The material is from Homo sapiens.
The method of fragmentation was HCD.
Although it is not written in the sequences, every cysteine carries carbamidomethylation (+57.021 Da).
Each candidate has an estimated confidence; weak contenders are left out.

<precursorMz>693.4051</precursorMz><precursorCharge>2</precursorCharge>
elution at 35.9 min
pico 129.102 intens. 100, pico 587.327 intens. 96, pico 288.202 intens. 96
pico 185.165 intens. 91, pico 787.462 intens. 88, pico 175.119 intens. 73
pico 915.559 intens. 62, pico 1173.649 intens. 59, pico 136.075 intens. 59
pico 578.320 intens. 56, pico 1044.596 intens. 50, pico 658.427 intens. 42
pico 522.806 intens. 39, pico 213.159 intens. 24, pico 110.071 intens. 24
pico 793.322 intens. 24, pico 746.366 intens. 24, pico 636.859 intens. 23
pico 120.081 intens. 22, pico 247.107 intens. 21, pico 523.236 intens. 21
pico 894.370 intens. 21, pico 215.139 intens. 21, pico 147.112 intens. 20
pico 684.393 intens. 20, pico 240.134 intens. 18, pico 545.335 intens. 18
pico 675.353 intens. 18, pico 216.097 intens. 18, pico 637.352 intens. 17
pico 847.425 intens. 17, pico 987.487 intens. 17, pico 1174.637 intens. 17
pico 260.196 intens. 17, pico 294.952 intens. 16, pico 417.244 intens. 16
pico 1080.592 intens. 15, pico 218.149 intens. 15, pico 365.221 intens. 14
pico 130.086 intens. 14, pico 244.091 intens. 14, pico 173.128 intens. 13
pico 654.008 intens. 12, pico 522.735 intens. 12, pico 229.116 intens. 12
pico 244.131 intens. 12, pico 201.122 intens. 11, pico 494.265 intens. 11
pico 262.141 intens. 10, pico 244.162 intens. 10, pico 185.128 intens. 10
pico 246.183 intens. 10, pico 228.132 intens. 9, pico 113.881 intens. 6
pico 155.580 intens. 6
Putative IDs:
- LVEEKELKEIR, very high
Mods: none
Elemental formula: C61H108N16O20
Monoisotopic mass: 1384.7926 Da
Matched intensity: 56%
Cleavages seen: 10 of 10
Protein match: 3 beta-hydroxysteroid dehydrogenase/Delta 5-->4-isomerase type 2 (HSD3B2, P26439)
Residues: 22-32
Taxon: Homo sapiens
Annotation: 175.119 is y1; 288.202 is y2; 417.244 is y3; 545.335 is y4; 658.427 is y5; 787.462 is y6; 915.559 is y7; 1044.596 is y8; 522.806 is y8++; 1173.649 is y9; 587.327 is y9++; 636.859 is y10++; 213.159 is b2; 578.320 is y9-H2O++; 1080.592 is b9-H2O; 185.165 is a2; 684.393 is precursor-H2O++; 201.122 is VE-CO internal; 229.116 is VE internal